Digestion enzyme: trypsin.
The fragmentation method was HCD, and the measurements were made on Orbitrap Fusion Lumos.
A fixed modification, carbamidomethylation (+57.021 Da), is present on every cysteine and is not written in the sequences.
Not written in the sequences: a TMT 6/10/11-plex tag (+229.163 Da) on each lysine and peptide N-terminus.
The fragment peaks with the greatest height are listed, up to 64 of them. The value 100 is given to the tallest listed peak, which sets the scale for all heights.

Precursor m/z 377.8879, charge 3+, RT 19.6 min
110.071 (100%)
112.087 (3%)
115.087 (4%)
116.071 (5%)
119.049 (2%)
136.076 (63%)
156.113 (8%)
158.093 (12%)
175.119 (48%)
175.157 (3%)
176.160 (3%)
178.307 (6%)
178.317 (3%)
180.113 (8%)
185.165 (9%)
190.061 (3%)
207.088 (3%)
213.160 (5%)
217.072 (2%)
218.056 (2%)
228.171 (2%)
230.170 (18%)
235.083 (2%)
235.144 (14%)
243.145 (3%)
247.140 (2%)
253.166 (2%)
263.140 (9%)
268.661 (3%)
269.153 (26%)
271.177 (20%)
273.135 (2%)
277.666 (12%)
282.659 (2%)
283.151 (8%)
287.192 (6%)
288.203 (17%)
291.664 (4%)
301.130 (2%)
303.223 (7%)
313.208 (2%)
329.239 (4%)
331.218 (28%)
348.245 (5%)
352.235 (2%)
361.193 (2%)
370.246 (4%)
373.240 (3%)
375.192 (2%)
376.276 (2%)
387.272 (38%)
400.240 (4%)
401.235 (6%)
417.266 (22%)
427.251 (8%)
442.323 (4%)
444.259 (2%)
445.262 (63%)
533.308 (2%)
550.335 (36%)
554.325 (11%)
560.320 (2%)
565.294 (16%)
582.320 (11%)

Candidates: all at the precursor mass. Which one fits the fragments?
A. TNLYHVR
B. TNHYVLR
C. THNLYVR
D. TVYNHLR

TNHYVLR, candidate B. Matching b and y ions: 3 for A, 8 for B, 5 for C and 3 for D.

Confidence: almost certain
Peaks accounted for: 175.119 -> y1, 288.203 -> y2, 387.272 -> y3, 550.335 -> y4, 331.218 -> b1, 445.262 -> b2, 582.320 -> b3, 291.664 -> b3++, 158.093 -> y1-NH3, 271.177 -> y2-NH3, 370.246 -> y3-NH3, 533.308 -> y4-NH3, 427.251 -> b2-H2O, 565.294 -> b3-NH3, 282.659 -> b3-H2O++, 283.151 -> b3-NH3++, 303.223 -> a1, 417.266 -> a2, 554.325 -> a3, 185.165 -> internal VL-CO, 213.160 -> internal VL, 235.144 -> internal YV-CO, 263.140 -> internal YV, 273.135 -> internal HY-CO, 301.130 -> internal HY, 110.071 -> immonium H, 112.087 -> immonium R-NH3, 136.076 -> immonium Y, 230.170 -> intact tag